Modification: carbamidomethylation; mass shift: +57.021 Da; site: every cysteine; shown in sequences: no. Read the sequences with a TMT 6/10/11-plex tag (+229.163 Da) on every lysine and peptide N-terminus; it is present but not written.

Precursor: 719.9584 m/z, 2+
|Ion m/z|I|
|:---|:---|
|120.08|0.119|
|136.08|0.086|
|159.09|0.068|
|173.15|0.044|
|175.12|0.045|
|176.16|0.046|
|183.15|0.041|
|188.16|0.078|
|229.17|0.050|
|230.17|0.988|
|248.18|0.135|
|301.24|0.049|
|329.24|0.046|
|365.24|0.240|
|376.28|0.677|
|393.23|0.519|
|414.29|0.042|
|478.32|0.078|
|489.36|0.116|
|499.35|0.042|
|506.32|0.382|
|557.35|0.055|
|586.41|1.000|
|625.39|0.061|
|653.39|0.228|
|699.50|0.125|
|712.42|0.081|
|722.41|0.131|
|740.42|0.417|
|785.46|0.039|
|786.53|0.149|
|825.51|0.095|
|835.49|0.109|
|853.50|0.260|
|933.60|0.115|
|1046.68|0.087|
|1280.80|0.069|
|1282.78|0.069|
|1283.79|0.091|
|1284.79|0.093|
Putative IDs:
1) YLFSLPIK (confident)
Modifications: only the fixed ones
Calculated mass: 1437.9001 Da
Intensity explained: 85%
Backbone bonds with an ion: 7 of 7
Source protein: Small ribosomal subunit protein uS5 (RPS2, P15880)
Protein's organism: Homo sapiens
Neutral mass: 1437.902 Da
Order taken from the database: none
Annotation: 376.28 (y1), 489.36 (y2), 586.41 (y3), 699.50 (y4), 786.53 (y5), 933.60 (y6), 1046.68 (y7), 393.23 (b1), 506.32 (b2), 653.39 (b3), 740.42 (b4), 853.50 (b5), 722.41 (b4-H2O), 835.49 (b5-H2O), 365.24 (a1), 478.32 (a2), 625.39 (a3), 712.42 (a4), 825.51 (a5), 120.08 (imm. F), 136.08 (imm. Y), 230.17 (intact tag)

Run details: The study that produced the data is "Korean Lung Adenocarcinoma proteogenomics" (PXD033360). Sample organism: Homo sapiens. Sample details: material: lung tissue; clinical group: never-smoker lung adenocarcinoma without EGFR or ALK alteration; extract: tryptic peptides, high-pH reversed-phase fraction, global proteome; fraction: 10. The sample was digested using trypsin. The instrument was Q Exactive, and the fragmentation method was HCD.